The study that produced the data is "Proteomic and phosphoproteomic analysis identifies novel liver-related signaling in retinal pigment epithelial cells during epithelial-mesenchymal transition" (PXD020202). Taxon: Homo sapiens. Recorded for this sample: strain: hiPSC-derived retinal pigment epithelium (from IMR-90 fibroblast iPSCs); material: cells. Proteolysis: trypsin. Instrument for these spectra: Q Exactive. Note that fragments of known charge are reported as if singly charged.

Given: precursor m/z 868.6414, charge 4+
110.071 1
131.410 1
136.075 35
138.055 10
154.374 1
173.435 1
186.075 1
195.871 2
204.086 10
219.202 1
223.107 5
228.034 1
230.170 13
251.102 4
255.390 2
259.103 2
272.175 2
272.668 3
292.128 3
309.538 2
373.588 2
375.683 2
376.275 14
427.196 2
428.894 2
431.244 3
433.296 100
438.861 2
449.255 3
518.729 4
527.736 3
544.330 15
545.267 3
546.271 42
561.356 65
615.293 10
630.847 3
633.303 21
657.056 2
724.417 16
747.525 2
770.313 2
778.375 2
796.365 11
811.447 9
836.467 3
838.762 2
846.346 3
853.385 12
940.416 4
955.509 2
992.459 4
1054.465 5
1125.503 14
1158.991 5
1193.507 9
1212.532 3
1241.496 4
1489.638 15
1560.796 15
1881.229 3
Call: (+229.16)-SGGN(+0.98)SYGSGGASYNPGSHGGYGGGSGGGSSYQGK(+229.16), probability 0.90
Formula: C139[13C]8H213N41[15N]2O55 | Calculated monoisotopic mass: 3470.5401 Da | Backbone bonds with an ion: 16 of 33 | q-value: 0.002 | Source protein: Interleukin enhancer-binding factor 3 (ILF3, Q12906) | Organism: Homo sapiens | Neutral mass: 3470.536 Da | Order not shown by the fragments: S1-G3, Y13-N14, P15-G27, G28-S29
Identified fragments:
110.071 1 imm H
131.410 1 ?
136.075 35 imm Y
138.055 10 ?
154.374 1 ?
173.435 1 ?
186.075 1 ?
195.871 2 ?
204.086 10 ?
219.202 1 ?
223.107 5 internal-SY-CO
228.034 1 ?
230.170 13 whole tag
251.102 4 internal-SY
255.390 2 ?
259.103 2 internal-GSGG
272.175 2 ?
272.668 3 y3-NH3++
292.128 3 internal-YQ
309.538 2 ?
373.588 2 ?
375.683 2 ?
376.275 14 y1+
427.196 2 ?
428.894 2 ?
431.244 3 b3+
433.296 100 y2+
438.861 2 ?
449.255 3 ?
518.729 4 ?
527.736 3 ?
544.330 15 y3-NH3+
545.267 3 ?
546.271 42 b4+
561.356 65 y3+
615.293 10 b5-H2O+
630.847 3 ?
633.303 21 b5+
657.056 2 ?
724.417 16 y4+
747.525 2 ?
770.313 2 ?
778.375 2 ?
796.365 11 b6+
811.447 9 y5+
836.467 3 ?
838.762 2 ?
846.346 3 ?
853.385 12 b7+
940.416 4 b8+
955.509 2 y7+
992.459 4 ?
1054.465 5 b10+
1125.503 14 b11+
1158.991 5 ?
1193.507 9 ?
1212.532 3 b12+
1241.496 4 ?
1489.638 15 b14+
1560.796 15 ?
1881.229 3 ?